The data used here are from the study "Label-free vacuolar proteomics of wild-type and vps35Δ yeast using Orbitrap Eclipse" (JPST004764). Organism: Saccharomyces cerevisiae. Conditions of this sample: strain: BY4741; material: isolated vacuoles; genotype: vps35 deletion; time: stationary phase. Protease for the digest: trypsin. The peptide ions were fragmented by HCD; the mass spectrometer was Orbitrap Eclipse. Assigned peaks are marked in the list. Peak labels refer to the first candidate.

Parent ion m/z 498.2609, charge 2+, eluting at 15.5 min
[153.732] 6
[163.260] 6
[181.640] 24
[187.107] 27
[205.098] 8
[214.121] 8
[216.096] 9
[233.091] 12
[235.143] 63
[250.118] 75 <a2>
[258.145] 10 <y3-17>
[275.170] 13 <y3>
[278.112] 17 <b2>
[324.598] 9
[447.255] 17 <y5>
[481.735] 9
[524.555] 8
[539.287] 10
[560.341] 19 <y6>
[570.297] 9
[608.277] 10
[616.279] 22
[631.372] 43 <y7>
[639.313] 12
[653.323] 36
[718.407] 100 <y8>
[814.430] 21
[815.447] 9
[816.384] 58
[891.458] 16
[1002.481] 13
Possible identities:
1) NYSALTAGAK - 99%
Error: -1.1 ppm | Explained intensity: 42% | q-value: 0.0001 | Protein's organism: Saccharomyces cerevisiae | Order not fixed by the main ion series: N1-Y2, T6-A7, G8-K10